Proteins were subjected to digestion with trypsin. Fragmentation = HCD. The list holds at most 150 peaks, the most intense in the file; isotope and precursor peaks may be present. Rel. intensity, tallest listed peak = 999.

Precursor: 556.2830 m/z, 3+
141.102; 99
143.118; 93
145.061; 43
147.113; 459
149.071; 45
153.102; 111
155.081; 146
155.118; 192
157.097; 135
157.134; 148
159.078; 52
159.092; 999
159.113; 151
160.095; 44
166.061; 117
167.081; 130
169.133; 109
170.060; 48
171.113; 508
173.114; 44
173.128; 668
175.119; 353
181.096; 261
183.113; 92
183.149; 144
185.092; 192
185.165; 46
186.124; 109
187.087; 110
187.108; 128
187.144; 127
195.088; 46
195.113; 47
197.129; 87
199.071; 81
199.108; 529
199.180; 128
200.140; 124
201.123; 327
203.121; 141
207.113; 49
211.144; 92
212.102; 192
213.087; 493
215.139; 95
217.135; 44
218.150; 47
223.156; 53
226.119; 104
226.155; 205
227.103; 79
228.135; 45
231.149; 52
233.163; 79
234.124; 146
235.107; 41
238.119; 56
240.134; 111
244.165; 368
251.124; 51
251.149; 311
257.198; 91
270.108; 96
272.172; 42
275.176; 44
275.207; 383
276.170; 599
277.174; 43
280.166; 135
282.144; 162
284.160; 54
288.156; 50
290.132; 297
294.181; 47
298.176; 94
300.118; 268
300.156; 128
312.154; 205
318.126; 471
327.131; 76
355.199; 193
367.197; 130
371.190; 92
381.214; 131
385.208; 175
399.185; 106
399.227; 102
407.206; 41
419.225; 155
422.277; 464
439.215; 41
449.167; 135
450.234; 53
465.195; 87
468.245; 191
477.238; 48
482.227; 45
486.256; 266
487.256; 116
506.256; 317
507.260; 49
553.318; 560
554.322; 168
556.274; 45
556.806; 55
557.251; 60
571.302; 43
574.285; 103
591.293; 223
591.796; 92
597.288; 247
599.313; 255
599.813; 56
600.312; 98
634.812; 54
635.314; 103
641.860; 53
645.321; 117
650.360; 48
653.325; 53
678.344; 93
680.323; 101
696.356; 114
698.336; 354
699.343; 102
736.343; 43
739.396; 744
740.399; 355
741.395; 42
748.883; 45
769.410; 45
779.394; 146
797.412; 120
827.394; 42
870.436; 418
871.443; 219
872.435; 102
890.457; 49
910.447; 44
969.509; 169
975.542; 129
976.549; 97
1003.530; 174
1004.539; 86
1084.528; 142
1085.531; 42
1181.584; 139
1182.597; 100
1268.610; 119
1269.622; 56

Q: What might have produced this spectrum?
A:
#1 TPTVSPDVMWMFKK 98%

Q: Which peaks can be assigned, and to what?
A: 159.092 [immonium W]; 739.396 [y5+]; 553.318 [y4+]; 199.108 [b2+]; 171.113 [a2+]; 422.277 [y3+]; 147.113 [y1+]; 870.436 [y6+]; 275.207 [y2+]; 740.399 [y5+ iso1]; 698.336 [b7+]; 300.118 [int. SPD]; 486.256 [b5+]; 181.096 [b2-H2O+]; 597.288 [int. PTVSPD]; 591.293 [y9++]; 871.443 [y6+ iso1]; 312.154 [int. PDV]; 468.245 [b5-H2O+]; 385.208 [int. PTVS]; 969.509 [y7+]; 554.322 [y4+ iso1]; 282.144 [b3-H2O+]; 779.394 [b8-H2O+]; 1084.528 [y8+]; 1181.584 [y9+]; 280.166 [int. PTV-H2O]; 449.167 [int. MWM]; 381.214 [b4-H2O+]; 300.156 [b3+]; 797.412 [b8+]; 1268.610 [y10+]; 487.256 [b5+ iso1]; 399.185 [int. VSPD]; 699.343 [b7+ iso1]; 399.227 [b4+]; 680.323 [b7-H2O+]; 1182.597 [y9+ iso1]; 298.176 [int. PTV]; 591.796 [y9++ iso1]; 257.198 [y2-H2O+]; 465.195 [int. WMF]; 1269.622 [y10+ iso1]; 634.812 [y10++]; 284.160 [int. VSP]; 288.156 [int. TVS]; 769.410 [a8+]; 160.095 [immonium W iso1]; 1085.531 [y8+ iso1]
Probably mixed in: WRYPSLSLHGIEGAFSGSGAK (4+), giving 218.150 [y2+]; 419.225 [y5+]; 506.256 [y6+]; 653.325 [y7+]; 890.457 [b7+]; 1003.530 [b8+]